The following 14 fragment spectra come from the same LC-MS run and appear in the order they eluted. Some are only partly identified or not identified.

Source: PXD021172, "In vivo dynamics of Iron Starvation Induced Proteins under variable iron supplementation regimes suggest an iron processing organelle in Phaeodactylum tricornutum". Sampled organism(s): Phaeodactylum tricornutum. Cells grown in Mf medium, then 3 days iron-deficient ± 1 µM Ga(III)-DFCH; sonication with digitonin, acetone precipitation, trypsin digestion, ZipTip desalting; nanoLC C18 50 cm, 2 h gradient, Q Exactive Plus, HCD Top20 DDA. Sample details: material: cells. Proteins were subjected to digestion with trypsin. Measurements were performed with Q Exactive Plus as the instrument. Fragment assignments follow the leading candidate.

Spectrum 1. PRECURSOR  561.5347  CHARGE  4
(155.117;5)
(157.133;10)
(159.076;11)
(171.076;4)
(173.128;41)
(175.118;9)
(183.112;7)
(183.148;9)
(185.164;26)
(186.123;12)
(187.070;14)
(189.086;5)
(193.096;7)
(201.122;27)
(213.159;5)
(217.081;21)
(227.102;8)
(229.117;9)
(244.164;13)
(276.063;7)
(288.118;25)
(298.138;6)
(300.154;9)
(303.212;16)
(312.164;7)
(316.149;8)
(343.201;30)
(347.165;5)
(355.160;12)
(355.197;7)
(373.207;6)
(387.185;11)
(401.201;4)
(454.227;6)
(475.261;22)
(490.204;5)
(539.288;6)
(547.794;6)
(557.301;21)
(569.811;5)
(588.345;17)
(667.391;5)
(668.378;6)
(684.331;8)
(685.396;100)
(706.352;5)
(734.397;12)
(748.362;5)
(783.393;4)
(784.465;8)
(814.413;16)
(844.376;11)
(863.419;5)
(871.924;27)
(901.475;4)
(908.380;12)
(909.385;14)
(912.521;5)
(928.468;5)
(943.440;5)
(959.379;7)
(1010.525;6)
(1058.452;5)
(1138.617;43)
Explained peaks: y6+ 685.396, y10+ 1138.617, a2+ 173.128, y6++ 343.201, b2+ 201.122, y16++ 871.924, TDA internal 288.118, y4+ 475.261, TD internal 217.081, y5+ 588.345, y15++ 814.413, y2+ 303.212, DA internal 187.070, PEQ internal 355.160, y14++ 734.397, GK internal 186.123, DA-CO internal 159.076, b4+ 387.185, DAI internal 300.154, ID internal 229.117, y7+ 784.465, b3+ 316.149, PE internal 227.102, b2-H2O+ 183.112, KPE internal 355.197, DC[+57.0215] internal 276.063, PLGDR internal 539.288, b3-H2O+ 298.138, PEQV internal 454.227, y6-H2O+ 667.391, y10++ 569.811, y16-NH3++ 863.419, y17++ 928.468, TD-CO internal 189.086, y8+ 912.521, TDAI internal 401.201
Candidate peptides: {"VTDAIDC[+57.0215]GSGKPEQVPLGDRK with an M+1 precursor": "near certain"}
Calculated monoisotopic mass: 2241.1059 Da; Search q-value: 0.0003

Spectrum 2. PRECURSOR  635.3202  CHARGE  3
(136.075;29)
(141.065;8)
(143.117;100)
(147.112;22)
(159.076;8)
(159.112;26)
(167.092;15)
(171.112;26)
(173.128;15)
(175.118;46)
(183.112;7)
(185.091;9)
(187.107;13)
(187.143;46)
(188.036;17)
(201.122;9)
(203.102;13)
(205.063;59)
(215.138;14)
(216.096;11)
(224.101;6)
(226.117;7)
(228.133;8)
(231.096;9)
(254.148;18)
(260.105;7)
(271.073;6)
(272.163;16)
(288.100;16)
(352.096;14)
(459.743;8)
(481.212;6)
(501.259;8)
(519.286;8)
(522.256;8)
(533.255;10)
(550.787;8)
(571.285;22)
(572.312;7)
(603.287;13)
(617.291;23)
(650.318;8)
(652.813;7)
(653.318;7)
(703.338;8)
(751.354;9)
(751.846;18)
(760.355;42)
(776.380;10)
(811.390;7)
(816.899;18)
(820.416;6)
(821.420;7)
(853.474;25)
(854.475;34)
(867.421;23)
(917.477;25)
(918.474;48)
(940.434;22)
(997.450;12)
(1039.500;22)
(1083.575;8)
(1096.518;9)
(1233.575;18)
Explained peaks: a2+ 143.117, IT-CO internal 187.143, y1+ 175.118, y12++ 760.355, Y immonium 136.075, b2+ 171.112, y14++ 867.421, y9++ 617.291, y8+ 1039.500, y7+ 940.434, b3-H2O+ 254.148, y13++ 816.899, y12-NH3++ 751.846, y9+ 1233.575, IT internal 215.138, ET-CO internal 203.102, NT internal 216.096, ET internal 231.096, y12-H2O++ 751.354, IN internal 228.133, y4+ 519.286, YETK internal 522.256, y11++ 703.338, y10++ isotope 653.318, y10++ 652.813, y6+ 811.390, NTAH[+57.0215] internal 481.212
Candidate peptides: {"GITINTAH[+57.0215]VEYETKDR": "toss-up", "GITINTAHVE[+57.0215]YETKDR": "long shot"}
The site of the modification is ambiguous.

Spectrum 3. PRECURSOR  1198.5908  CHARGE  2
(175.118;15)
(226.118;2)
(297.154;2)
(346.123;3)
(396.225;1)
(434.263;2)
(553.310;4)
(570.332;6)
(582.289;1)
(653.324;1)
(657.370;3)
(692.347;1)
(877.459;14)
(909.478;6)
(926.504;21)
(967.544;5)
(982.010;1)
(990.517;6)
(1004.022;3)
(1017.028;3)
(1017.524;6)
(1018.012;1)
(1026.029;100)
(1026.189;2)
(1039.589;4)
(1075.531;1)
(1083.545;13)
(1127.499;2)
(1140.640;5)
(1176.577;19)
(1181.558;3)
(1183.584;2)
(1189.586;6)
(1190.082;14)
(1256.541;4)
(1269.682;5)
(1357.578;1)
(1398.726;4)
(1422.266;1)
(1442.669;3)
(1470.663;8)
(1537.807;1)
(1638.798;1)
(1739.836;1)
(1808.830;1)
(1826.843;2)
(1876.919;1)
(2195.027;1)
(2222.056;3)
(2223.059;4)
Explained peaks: y19++ 1026.029, y9+ 926.504, y1+ 175.118, precursor-NH3++ 1190.082, y16++ 877.459, y20++ 1083.545, b13+ 1470.663, y9-NH3+ 909.478, precursor-H2O++ 1189.586, y5+ 570.332, y18++ 990.517, y19-NH3++ 1017.524, y11+ 1140.640, y12+ 1269.682, b21+ isotope 2223.059, y13+ 1398.726, y5-NH3+ 553.310, b11+ 1256.541, y10+ 1039.589, b3+ 346.123, y19-H2O++ 1017.028, y6+ 657.370, a13+ 1442.669, b21+ 2222.056, PQA internal 297.154, b17+ 1826.843, PQ internal 226.118, b10+ 1127.499, b12+ 1357.578, PQAV internal 396.225, y18-NH3++ 982.010, PATSPQ internal 582.289, b17-H2O+ 1808.830, y14-NH3+ 1537.807
Candidate peptides: {"TEDAPEAQREETIPATSPQAVR": "near certain"}
Calculated monoisotopic mass: 2395.1615 Da; Mass error: +2.3 ppm; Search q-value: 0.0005; Cleavage: one end was not made by the enzyme

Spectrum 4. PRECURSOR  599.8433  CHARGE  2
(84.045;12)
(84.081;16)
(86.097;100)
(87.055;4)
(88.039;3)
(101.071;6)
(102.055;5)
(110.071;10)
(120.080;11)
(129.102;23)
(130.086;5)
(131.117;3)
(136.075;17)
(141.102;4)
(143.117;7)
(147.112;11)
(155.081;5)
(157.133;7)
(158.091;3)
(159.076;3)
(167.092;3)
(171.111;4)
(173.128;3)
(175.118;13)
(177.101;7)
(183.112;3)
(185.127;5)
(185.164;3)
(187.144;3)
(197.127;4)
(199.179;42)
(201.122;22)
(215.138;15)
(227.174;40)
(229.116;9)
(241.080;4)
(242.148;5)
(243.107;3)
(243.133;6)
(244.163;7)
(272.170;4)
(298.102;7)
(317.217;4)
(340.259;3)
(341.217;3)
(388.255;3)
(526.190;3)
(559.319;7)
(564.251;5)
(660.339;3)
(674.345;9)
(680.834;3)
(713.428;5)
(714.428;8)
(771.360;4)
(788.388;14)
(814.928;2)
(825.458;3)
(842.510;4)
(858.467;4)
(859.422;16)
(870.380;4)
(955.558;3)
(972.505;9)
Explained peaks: L/I immonium 86.097, a2+ 199.179, b2+ 227.174, y1-H2O+ 129.102, y9+ 859.422, K-NH3 immonium 84.081, y8+ 788.388, y1+ 147.112, y7+ 674.345, y10+ 972.505, IA-CO internal 157.133, AV-CO internal 143.117, y6+ 559.319, y1-NH3+ 130.086, IA internal 185.127, AAV internal 242.148, N immonium 87.055, AV internal 171.111, y3+ 317.217, y8-NH3+ 771.360, y4+ 388.255, b3+ 340.259, GNA internal 243.107
Candidate peptides: {"ILIANN[+0.9840]GNAAVK": "near certain"}
Calculated monoisotopic mass: 1197.6717 Da; Mass error: +0.3 ppm; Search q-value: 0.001

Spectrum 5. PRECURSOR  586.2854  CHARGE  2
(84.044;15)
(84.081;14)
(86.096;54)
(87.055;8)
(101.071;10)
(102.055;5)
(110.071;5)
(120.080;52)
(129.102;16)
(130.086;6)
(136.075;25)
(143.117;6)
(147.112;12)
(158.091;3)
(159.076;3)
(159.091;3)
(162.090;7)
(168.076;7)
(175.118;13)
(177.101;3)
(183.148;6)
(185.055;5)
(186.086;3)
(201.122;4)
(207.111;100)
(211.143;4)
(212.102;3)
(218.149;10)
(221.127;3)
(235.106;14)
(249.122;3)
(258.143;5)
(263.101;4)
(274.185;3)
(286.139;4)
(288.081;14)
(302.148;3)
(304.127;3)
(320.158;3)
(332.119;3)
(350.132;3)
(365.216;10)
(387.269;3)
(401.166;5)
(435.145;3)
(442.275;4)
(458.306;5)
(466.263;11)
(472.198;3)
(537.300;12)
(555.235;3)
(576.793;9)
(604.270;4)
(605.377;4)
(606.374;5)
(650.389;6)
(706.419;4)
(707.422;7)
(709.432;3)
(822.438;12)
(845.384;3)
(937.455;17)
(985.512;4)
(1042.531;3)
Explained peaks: a2+ 207.111, L/I immonium 86.096, F immonium 120.080, y8+ 937.455, y1-H2O+ 129.102, K-NH3 immonium 84.081, b2+ 235.106, DD[+57.0215] internal 288.081, y5+ 537.300, y7+ 822.438, y1+ 147.112, y4+ 466.263, y3+ 365.216, y2+ 218.149, y1-NH3+ 130.086, y6+ 650.389, D[+57.0215]L-CO internal 258.143, DD[+57.0215]L internal 401.166, y2-NH3+ 201.122, D[+57.0215]L internal 286.139, FD internal 263.101, b3+ 350.132, ATF internal 320.158, TF internal 249.122, ATF-H2O internal 302.148, TF-CO internal 221.127, b3-H2O+ 332.119, DD[+57.0215]LA internal 472.198
Candidate peptides: {"SFDD[+57.0215]LATFAK": "likely"}

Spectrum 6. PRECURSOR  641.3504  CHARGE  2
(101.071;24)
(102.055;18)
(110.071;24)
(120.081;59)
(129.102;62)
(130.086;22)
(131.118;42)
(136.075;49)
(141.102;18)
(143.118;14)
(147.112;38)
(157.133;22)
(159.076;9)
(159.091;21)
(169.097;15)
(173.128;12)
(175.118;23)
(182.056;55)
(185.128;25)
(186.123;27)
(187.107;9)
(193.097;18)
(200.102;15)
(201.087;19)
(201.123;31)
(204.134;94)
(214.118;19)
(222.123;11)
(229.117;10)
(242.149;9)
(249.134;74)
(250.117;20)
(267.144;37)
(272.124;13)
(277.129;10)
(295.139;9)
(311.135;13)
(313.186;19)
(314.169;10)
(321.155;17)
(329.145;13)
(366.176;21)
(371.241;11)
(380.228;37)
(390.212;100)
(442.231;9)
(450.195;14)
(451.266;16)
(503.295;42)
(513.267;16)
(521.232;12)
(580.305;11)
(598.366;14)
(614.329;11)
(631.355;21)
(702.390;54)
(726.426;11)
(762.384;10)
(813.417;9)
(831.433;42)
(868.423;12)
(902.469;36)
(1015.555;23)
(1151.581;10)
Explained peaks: y3+ 390.212, y2+ 204.134, b2-H2O+ 249.134, y1-H2O+ 129.102, y6+ 702.390, y7+ 831.433, y4+ 503.295, y1+ 147.112, b3+ 380.228, b2+ 267.144, y8+ 902.469, y2-H2O+ 186.123, LA internal 185.128, Q immonium 101.071, H immonium 110.071, y9+ 1015.555, LA-CO internal 157.133, y1-NH3+ 130.086, y5+ 631.355, W immonium 159.091, AE internal 201.087, AQL internal 313.186, E immonium 102.055, b4+ 451.266, AQ internal 200.102, EAQ internal 329.145, AEA internal 272.124, EAQ-H2O internal 311.135, b5+ 580.305, y5-NH3+ 614.329, LAE internal 314.169, y10-NH3+ 1151.581, y2-NH3+ 187.107, y7-H2O+ 813.417, QL internal 242.149, EAQL internal 442.231
Candidate peptides: {"IH[+15.9949]LAEAQLWGK": "likely"}

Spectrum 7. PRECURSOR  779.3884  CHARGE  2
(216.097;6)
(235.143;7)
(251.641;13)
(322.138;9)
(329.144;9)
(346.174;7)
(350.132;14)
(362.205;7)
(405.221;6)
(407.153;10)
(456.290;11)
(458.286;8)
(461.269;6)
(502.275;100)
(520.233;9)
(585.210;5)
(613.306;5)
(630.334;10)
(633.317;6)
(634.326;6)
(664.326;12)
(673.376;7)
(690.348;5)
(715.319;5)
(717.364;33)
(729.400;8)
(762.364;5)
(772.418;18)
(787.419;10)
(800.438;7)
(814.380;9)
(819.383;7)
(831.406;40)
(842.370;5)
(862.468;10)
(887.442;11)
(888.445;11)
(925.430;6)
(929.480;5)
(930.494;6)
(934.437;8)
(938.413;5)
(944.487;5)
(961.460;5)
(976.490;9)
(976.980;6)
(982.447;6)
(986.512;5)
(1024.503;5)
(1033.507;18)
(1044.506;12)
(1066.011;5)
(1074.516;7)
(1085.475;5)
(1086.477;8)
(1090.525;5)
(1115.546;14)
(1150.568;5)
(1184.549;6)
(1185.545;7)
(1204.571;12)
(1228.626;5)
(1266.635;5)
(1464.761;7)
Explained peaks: y10+ 1115.546, y9+ 1044.506, y4+ 456.290, b3+ 329.144, y6+ 729.400, y7+ 800.438, y8+ 929.480, y11+ 1228.626
Candidate peptides: {"AEQLADEASWPALR with an M+1 precursor": "very likely"}
Calculated monoisotopic mass: 1555.7631 Da; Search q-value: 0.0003

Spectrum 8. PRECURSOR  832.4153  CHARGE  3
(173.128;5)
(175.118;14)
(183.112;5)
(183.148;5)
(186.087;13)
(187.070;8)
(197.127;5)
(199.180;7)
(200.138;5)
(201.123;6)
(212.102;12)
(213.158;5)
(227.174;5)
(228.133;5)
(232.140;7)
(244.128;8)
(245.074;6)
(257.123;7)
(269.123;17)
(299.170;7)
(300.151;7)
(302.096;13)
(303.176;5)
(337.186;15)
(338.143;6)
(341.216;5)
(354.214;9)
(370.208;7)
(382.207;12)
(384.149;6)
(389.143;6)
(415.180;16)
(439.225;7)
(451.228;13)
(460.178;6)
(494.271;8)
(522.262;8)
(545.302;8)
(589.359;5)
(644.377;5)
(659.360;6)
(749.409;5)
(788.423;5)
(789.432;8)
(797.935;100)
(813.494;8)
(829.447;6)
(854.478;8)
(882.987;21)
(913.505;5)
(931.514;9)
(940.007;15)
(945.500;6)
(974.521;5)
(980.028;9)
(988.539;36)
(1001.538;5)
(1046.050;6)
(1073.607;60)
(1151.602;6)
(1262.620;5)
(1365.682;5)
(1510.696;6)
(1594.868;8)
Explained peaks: y1+ 175.118, b2+ 186.087, y5+ 545.302, y2+ 232.140, y8+ 829.447, b5-NH3+ 460.178, b4-NH3+ 389.143, y6+ 644.377, y13+ 1262.620, y3+ 303.176, y10+ 1001.538
Candidate peptides: {"ANGYAIPAVNC[+57.0215]TSSSTANAVLEAGR with an M+1 precursor": "likely", "AN[+0.9840]GYAIPAVNC[+57.0215]TSSSTANAVLEAGR": "long shot"}
A deamidated peptide is hard to tell from a heavier isotope of the unmodified one.

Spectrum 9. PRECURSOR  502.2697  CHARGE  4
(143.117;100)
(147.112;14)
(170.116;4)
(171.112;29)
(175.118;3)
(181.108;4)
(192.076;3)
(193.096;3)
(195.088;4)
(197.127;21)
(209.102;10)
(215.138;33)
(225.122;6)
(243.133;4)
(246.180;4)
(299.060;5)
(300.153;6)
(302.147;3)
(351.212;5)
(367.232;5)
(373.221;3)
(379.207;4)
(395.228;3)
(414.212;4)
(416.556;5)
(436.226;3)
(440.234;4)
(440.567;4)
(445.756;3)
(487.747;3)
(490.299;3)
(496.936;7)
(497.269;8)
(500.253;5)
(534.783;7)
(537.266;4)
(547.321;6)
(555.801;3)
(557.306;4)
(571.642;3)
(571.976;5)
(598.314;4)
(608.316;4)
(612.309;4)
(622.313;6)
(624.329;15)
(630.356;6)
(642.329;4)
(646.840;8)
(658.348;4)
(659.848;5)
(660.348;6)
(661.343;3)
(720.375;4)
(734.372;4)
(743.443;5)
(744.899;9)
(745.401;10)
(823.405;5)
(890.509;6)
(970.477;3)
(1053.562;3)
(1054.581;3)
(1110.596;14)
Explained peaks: a2+ 143.117, LE-CO internal 215.138, b2+ 171.112, y3++ 197.127, y1+ 147.112, y5+ 547.321, b3+ 300.153, LE-H2O internal 225.122, LAH[+57.0215] internal 379.207, y2+ 246.180, LE internal 243.133, b4-H2O+ 395.228, GPF internal 302.147, y4+ 490.299, GLAH[+57.0215] internal 436.226
Candidate peptides: {"GLEIGLAH[+57.0215]GYFLMGPFVK": "toss-up"}

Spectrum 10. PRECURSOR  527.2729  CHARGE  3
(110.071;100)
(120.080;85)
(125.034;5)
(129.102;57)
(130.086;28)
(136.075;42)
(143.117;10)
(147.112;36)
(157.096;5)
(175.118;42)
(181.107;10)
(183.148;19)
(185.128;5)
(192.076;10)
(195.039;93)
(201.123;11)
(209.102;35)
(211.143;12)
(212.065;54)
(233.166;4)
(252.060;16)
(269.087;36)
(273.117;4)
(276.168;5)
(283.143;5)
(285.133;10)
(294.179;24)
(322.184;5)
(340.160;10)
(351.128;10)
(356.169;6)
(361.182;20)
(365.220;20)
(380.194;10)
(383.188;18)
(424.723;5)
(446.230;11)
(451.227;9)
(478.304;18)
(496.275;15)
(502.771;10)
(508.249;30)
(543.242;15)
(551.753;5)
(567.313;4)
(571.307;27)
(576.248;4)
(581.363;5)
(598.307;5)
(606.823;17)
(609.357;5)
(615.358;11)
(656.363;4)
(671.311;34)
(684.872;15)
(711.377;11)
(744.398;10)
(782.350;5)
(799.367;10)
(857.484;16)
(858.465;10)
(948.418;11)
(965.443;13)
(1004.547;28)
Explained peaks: H immonium 110.071, b2-NH3+ 195.039, F immonium 120.080, y1-H2O+ 129.102, b2+ 212.065, y1+ 147.112, b3+ 269.087, AH internal 209.102, y1-NH3+ 130.086, y8+ 1004.547, y9++ 571.307, y2+ 294.179, y3+ 365.220, y4+ 478.304, y10++ 606.823, y7+ 857.484, b3-NH3+ 252.060, y12++ 684.872, b10-NH3++ 543.242, b9+ 965.443, y5+ 615.358, b9-NH3+ 948.418, b4-NH3+ 351.128, AH-CO internal 181.107, y8++ 502.771, HF internal 285.133, y6+ 744.398, EHLA internal 451.227, AHF internal 356.169, LA internal 185.128, y10-NH3++ 598.307, HLA internal 322.184, b10++ 551.753, GV internal 157.096, y2-H2O+ 276.168, b6+ 576.248, y11++ 656.363
Candidate peptides: {"N[-17.0265]NGVAHFLEHLAFK": "long shot", "NN[-17.0265]GVAHFLEHLAFK": "long shot"}
The site of the modification is ambiguous.

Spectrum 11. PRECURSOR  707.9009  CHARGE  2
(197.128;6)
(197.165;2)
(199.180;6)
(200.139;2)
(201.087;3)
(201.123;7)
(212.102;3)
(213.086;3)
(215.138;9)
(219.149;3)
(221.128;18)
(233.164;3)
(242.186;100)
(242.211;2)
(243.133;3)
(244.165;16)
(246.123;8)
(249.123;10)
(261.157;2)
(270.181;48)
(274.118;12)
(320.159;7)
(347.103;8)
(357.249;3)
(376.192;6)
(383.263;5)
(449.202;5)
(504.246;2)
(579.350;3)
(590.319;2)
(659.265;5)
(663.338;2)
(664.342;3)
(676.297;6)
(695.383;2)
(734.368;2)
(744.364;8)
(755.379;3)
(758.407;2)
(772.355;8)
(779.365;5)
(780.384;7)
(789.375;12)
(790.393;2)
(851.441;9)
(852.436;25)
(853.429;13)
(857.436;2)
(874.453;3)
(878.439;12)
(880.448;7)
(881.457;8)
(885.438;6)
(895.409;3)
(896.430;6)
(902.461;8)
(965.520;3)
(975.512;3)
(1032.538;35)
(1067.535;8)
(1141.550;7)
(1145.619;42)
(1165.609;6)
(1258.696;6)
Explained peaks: a2+ 242.186, b2+ 270.181, y10+ 1145.619, y9+ 1032.538, y2+ 244.165, y11+ 1258.696, b3+ 383.263, y8+ 975.512, y3+ 357.249, EFNL internal 504.246
Candidate peptides: {"[+57.0215]-VLIGDEFNLLPK": "likely"}

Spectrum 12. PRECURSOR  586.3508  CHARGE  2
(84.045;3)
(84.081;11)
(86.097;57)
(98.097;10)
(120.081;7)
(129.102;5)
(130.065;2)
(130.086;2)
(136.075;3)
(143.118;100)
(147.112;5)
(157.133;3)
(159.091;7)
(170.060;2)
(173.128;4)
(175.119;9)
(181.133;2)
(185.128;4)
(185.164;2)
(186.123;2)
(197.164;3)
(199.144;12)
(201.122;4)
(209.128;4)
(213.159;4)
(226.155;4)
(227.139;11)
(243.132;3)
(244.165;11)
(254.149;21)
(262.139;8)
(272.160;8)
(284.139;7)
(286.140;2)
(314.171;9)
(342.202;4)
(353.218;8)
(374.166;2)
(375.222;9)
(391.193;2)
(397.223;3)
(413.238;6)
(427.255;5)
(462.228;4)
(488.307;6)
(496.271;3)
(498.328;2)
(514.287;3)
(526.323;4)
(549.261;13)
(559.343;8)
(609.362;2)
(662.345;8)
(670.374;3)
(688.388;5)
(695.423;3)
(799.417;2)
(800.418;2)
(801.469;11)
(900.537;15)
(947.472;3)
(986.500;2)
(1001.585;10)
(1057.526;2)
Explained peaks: a1+ 143.118, L/I immonium 86.097, b2-H2O+ 254.149, y8+ 900.537, K-NH3 immonium 84.081, a2+ 244.165, y7+ 801.469, y9+ 1001.585, y3+ 375.222, LEA internal 314.171, y2+ 262.139, b3-H2O+ 353.218, y5+ 559.343, b2+ 272.160, y4+ 488.307, VLEA internal 413.238, y6+ 688.388, y1-H2O+ 129.102, LEAL internal 427.255, y1+ 147.112, VL internal 213.159, TV-CO internal 173.128, VLE internal 342.202, TV internal 201.122, AL internal 185.128, AL-CO internal 157.133, E-H2O immonium 84.045, y6-H2O+ 670.374, LE internal 243.132, y1-NH3+ 130.086, VL-CO internal 185.164
Candidate peptides: {"[+57.0215]-ITVLEALLDK": "very likely"}
Calculated monoisotopic mass: 1170.6860 Da; Mass error: +0.9 ppm; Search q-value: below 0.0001

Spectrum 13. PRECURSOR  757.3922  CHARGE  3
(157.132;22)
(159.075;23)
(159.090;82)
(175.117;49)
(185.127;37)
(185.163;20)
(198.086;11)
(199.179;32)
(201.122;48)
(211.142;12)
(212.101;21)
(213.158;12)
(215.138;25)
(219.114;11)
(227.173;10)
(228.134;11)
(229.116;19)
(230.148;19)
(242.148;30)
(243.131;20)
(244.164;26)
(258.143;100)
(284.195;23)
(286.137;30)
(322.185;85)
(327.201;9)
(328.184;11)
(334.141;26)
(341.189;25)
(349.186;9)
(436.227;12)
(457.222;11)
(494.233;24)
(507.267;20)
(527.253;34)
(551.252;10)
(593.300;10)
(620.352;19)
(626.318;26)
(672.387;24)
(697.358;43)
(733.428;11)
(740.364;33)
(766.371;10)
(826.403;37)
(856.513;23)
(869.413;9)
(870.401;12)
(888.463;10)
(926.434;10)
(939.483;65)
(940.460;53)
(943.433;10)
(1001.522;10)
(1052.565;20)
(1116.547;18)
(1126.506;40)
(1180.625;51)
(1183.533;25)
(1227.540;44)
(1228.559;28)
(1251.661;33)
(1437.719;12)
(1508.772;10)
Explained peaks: VGT internal 258.143, W immonium 159.090, y9+ 939.483, y12+ 1180.625, y7+ 697.358, y8+ 826.403, y5+ 527.253, y13+ 1251.661, GIA internal 242.148, VAD internal 286.137, b3+ 334.141, y6+ 626.318, y3+ 341.189, y10+ 1052.565, y15+ 1508.772, y7++ 349.186
Candidate peptides: {"VSM[+15.9949]VGTGIAWAGAILEAVADGHK with an M+1 precursor": "near certain"}
Calculated monoisotopic mass: 2268.1573 Da; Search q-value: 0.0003

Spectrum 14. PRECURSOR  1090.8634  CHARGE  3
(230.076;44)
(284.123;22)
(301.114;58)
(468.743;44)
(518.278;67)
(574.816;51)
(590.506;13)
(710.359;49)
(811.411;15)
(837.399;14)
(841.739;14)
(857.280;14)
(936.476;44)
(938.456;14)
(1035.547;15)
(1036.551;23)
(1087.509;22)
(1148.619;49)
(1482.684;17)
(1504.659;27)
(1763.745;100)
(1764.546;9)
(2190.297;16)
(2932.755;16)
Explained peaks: y15+ 1763.745, y6+ 710.359, b11+ 1148.619, b9+ 936.476, ND internal 230.076, b10+ isotope 1036.551, y9+ 1087.509, APD internal 284.123, b10+ 1035.547, y7+ 811.411, b8+ 837.399
Candidate peptides: {"VPTNDPVNVVLVSTAPDAYDDFETPFGSFR with an M+1 precursor": "very likely"}
Calculated monoisotopic mass: 3268.5564 Da; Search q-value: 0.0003